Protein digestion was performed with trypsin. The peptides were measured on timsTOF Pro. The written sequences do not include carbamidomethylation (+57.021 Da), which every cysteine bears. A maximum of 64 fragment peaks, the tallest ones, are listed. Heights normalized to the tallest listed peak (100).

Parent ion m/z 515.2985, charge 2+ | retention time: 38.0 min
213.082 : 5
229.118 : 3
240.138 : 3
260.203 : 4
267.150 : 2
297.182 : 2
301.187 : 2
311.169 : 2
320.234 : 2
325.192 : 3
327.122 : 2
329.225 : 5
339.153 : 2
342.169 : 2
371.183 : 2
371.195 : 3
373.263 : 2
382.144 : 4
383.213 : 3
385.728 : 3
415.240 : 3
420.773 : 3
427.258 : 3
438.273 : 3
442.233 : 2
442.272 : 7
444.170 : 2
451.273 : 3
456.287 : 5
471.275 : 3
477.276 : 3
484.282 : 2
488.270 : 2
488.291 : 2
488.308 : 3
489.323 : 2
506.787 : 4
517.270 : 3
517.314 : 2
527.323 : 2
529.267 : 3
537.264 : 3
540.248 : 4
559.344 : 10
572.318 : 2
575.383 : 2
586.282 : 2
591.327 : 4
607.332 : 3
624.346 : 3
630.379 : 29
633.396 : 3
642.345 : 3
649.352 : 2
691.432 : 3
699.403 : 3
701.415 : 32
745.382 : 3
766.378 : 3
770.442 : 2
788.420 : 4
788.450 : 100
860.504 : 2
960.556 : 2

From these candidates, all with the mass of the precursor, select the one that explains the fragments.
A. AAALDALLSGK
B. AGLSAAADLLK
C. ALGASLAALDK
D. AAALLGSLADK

The answer is AGLSAAADLLK, option B.

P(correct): 99%
Explained peaks: 788.450 is y_8; 701.415 is y_7; 630.379 is y_6; 559.344 is y_5; 442.272 is y_9-H2O^2; 506.787 is p-NH3^2; 371.195 is int. AADL; 385.728 is y_8-H2O^2; 229.118 is int. DL; 488.308 is y_4; 471.275 is y_4-NH3; 451.273 is y_9^2; 311.169 is b_4-H2O; 770.442 is y_8-H2O